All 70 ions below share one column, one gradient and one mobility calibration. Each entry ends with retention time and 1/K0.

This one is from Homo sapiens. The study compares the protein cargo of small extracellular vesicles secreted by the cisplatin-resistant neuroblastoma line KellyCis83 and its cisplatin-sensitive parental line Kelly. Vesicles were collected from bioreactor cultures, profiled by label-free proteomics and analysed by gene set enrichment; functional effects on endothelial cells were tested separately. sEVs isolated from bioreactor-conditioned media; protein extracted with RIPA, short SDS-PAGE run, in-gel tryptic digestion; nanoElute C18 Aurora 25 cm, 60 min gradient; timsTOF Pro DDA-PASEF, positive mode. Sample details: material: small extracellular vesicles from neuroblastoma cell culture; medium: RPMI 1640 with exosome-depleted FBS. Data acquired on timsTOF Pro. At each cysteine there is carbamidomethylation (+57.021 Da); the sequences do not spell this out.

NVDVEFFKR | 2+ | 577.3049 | 26.9 min | 0.896
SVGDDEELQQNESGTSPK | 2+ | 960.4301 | 15.9 min | 1.095
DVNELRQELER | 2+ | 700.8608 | 26.3 min | 0.967
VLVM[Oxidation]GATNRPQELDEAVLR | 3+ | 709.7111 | 29.8 min | 0.881
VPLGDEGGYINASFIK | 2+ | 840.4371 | 39.9 min | 1.077
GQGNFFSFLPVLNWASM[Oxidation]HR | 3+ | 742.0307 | 58.5 min | 0.938
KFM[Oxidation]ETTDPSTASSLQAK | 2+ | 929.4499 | 16.3 min | 1.101
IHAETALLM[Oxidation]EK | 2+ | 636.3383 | 19.1 min | 0.948
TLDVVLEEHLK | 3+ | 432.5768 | 30.8 min | 0.777
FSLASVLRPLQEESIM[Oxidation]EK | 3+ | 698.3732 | 46.5 min | 0.867
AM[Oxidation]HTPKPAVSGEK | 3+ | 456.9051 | 8.0 min | 0.811
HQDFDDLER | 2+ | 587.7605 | 15.8 min | 0.883
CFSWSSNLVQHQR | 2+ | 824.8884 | 26.6 min | 1.097
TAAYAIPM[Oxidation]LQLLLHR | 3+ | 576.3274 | 45.9 min | 0.856
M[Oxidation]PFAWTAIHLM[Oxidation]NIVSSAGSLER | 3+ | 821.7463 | 49.2 min | 1.041
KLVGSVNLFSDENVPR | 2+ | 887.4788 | 33.0 min | 1.151
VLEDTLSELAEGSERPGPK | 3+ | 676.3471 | 34.1 min | 0.911
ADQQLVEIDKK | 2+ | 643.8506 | 15.6 min | 0.949
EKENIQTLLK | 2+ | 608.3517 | 21.4 min | 0.907
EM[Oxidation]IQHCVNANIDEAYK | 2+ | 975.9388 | 20.7 min | 1.117
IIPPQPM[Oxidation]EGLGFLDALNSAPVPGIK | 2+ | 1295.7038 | 55.3 min | 1.334
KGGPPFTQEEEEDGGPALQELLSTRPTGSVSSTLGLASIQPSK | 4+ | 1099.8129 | 47.5 min | 1.241
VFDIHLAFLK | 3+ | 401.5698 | 44.2 min | 0.785
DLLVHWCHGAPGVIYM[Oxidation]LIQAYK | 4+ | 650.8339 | 54.2 min | 0.933
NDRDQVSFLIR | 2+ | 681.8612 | 27.8 min | 0.966
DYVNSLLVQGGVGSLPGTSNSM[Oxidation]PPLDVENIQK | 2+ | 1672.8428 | 49.4 min | 1.403
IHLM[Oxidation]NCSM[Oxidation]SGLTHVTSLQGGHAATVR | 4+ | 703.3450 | 21.0 min | 0.939
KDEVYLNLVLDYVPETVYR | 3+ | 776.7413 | 52.9 min | 0.925
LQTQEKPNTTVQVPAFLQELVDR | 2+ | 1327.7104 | 50.7 min | 1.339
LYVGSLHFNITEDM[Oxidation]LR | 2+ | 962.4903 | 40.9 min | 1.172
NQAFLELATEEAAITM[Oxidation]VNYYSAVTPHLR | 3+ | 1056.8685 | 54.8 min | 1.226
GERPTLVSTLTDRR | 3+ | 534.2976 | 20.0 min | 0.828
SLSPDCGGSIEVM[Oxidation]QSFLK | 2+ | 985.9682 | 35.8 min | 1.132
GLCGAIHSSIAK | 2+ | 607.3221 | 16.8 min | 0.931
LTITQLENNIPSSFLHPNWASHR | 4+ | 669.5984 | 47.2 min | 0.880
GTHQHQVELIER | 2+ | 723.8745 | 11.3 min | 0.993
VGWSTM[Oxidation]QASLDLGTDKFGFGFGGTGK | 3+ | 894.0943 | 45.6 min | 0.973
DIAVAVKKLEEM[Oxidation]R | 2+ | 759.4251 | 31.2 min | 1.066
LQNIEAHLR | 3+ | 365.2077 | 16.5 min | 0.707
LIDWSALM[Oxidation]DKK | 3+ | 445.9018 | 30.4 min | 0.748
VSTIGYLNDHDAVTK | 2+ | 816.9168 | 22.9 min | 1.104
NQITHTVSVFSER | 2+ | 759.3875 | 24.3 min | 1.016
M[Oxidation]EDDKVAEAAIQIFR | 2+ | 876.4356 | 39.4 min | 1.070
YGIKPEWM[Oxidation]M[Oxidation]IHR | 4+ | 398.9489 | 21.7 min | 0.743
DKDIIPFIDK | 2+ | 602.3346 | 35.3 min | 0.891
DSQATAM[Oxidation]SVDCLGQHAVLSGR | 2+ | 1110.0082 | 27.0 min | 1.278
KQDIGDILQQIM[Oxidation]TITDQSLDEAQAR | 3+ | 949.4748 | 57.8 min | 0.961
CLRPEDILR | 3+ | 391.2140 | 26.1 min | 0.765
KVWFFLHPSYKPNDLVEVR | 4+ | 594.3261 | 37.6 min | 0.907
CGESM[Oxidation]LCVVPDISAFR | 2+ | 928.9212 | 43.8 min | 1.075
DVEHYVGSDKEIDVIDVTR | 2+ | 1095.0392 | 32.2 min | 1.183
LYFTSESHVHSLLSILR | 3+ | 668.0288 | 42.2 min | 0.905
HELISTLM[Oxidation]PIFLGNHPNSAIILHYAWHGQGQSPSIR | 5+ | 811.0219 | 43.9 min | 0.999
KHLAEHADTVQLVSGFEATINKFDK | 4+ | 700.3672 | 38.9 min | 0.963
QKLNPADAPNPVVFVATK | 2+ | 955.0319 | 33.1 min | 1.165
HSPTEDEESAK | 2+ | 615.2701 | 8.9 min | 0.918
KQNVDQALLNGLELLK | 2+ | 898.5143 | 45.9 min | 1.121
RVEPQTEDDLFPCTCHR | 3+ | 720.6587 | 21.7 min | 0.941
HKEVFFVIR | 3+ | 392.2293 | 23.3 min | 0.754
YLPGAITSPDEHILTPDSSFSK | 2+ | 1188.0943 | 37.5 min | 1.295
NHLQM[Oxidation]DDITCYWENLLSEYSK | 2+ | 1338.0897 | 53.6 min | 1.303
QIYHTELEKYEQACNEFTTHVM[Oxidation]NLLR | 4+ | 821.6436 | 44.1 min | 0.981
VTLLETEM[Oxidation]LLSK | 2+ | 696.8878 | 40.6 min | 1.004
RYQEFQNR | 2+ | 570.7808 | 9.6 min | 0.855
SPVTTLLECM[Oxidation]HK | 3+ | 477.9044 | 24.6 min | 0.787
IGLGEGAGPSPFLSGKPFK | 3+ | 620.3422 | 37.3 min | 0.899
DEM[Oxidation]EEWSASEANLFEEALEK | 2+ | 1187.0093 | 51.1 min | 1.196
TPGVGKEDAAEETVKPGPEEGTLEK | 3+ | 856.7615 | 18.9 min | 0.990
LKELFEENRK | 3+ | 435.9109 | 13.4 min | 0.748
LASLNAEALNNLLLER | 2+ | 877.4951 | 48.9 min | 1.108